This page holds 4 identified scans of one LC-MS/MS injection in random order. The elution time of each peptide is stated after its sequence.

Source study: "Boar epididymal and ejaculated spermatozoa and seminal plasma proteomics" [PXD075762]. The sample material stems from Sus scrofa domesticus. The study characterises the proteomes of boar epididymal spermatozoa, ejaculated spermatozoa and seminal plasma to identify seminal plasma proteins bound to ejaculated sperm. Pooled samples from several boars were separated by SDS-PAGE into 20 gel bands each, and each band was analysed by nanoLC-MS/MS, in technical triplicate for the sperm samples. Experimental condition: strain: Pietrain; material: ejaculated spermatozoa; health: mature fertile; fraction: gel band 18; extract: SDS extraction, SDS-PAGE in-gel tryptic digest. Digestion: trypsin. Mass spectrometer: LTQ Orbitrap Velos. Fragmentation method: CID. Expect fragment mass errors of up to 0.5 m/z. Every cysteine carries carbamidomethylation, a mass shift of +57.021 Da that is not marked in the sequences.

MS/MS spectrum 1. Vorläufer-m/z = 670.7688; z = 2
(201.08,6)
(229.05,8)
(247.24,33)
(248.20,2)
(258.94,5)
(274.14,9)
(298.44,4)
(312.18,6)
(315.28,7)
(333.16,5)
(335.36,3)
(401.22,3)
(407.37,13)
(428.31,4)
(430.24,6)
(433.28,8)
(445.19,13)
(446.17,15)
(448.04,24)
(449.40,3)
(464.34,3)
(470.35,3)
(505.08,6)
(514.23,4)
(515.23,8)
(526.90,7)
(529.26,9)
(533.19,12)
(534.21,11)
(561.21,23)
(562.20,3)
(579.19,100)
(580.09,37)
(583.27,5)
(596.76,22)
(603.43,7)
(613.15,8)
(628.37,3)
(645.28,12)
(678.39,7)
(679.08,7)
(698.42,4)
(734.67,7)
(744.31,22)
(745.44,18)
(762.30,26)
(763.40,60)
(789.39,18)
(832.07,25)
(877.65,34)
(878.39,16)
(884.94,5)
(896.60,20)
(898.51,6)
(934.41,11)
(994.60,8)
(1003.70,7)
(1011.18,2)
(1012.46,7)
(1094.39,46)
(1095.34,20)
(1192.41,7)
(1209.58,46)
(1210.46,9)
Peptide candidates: {"DLTDW[Dioxidation]VDGCDL": "probable, 90%"}
Peak labels: 201.08 [a2], 229.05 [b2], 247.24 [y2], 312.18 [b3-H2O], 407.37 [y3], 445.19 [b4], 446.17 [y4-H2O], 464.34 [y4], 561.21 [y5-H2O], 562.20 [y5-H2O isotope], 579.19 [y5], 580.09 [y5 isotope], 645.28 [b5-H2O], 678.39 [y6], 744.31 [b6-H2O], 762.30 [b6], 877.65 [b7], 878.39 [y7-H2O], 896.60 [y7], 934.41 [b8], 1094.39 [b9], 1095.34 [b9 isotope], 1209.58 [b10], 1210.46 [b10 isotope]
tR = 88.9 min

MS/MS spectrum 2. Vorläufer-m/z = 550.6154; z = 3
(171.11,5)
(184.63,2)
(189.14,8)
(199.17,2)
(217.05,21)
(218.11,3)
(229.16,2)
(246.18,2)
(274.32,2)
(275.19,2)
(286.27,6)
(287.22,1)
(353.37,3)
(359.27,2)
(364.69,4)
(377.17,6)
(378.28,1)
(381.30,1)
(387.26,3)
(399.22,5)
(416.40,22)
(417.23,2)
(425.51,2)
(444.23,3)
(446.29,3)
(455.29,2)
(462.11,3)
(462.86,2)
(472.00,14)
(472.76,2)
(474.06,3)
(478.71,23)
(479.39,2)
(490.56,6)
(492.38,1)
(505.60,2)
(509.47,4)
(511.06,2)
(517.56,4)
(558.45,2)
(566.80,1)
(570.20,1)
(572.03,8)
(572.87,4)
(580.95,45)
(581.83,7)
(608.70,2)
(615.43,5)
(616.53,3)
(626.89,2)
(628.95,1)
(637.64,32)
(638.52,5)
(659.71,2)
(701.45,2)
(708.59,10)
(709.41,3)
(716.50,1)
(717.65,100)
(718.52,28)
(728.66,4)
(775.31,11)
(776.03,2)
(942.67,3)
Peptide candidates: {"TDCIW[Dioxidation]TILAKPGSR": "probable, 90%"}
Peak labels: 189.14 [a2], 199.17 [b2-H2O], 217.05 [b2], 377.17 [b3], 378.28 [b3 isotope], 416.40 [y4], 417.23 [y4 isotope], 472.00 [y9++], 478.71 [y12+++], 580.95 [y10++], 615.43 [y6], 637.64 [y11++], 708.59 [b5 or y12-H2O++], 717.65 [y12++], 728.66 [y7], 775.31 [y13++], 942.67 [y9]
tR = 53.4 min

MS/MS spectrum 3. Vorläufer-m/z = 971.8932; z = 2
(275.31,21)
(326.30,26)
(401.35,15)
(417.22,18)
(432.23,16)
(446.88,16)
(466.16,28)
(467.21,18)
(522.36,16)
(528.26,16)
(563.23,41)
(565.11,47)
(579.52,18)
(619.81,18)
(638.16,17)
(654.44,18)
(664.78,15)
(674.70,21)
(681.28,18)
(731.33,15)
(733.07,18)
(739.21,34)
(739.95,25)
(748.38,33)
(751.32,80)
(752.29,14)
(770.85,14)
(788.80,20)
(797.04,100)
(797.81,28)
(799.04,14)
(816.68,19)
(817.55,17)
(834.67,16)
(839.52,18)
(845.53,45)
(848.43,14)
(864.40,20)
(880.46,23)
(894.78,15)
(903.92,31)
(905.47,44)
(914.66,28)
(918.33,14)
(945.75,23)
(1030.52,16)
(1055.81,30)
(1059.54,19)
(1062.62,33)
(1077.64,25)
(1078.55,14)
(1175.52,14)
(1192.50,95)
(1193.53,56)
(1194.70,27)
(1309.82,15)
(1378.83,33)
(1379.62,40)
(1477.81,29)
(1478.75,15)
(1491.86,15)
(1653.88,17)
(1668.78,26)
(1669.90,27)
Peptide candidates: {"HHCQGKDLTDWVDGCD": "confident, 99%"}
Peak labels: 275.31 [b2], 417.22 [b3-H2O], 466.16 [y4], 563.23 [b4], 565.11 [y5], 731.33 [b6-NH3], 748.38 [b6], 751.32 [y6], 752.29 [y6 isotope], 797.04 [b13++], 845.53 [b7-H2O], 848.43 [y7-H2O], 905.47 [b15++], 1059.54 [b9-H2O], 1077.64 [b9], 1078.55 [b9 isotope], 1175.52 [b10-NH3], 1192.50 [b10], 1193.53 [b10 isotope], 1378.83 [b11], 1477.81 [b12], 1478.75 [b12 isotope], 1668.78 [y14], 1669.90 [y14 isotope]
tR = 42.0 min

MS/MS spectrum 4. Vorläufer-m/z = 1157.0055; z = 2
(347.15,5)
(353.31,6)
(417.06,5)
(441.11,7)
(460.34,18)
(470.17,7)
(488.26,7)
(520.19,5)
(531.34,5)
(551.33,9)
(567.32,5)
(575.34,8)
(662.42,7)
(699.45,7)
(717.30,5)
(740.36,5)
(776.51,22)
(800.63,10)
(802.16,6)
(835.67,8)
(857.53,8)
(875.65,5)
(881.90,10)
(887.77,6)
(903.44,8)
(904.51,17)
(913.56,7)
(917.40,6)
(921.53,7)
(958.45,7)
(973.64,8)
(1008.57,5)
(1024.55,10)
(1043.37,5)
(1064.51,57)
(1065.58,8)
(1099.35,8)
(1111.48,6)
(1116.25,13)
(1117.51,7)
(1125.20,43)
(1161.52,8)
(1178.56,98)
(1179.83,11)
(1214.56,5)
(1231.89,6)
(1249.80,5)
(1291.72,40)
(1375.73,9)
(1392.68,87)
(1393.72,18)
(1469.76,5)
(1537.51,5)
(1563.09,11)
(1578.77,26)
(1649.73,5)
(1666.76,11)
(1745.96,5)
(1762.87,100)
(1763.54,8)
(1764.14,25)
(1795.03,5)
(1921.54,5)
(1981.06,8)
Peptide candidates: {"GM[Oxidation]GAW[Dioxidation]PSWTLNCQNSDTLAR": "probable, 85%", "none of these": "unlikely, 15%"}
Peak labels: 460.34 [y4], 551.33 [b5], 575.34 [y5], 662.42 [y6], 717.30 [b7-H2O], 776.51 [y7], 881.90 [y15++], 903.44 [b8-H2O], 904.51 [y8], 921.53 [b8], 1064.51 [y9], 1065.58 [y9 isotope], 1117.51 [b10-H2O], 1161.52 [y10-NH3], 1178.56 [y10], 1291.72 [y11], 1375.73 [y12-NH3], 1392.68 [y12], 1393.72 [y12 isotope], 1578.77 [y13], 1745.96 [y15-NH3], 1762.87 [y15], 1981.06 [y16]
tR = 59.9 min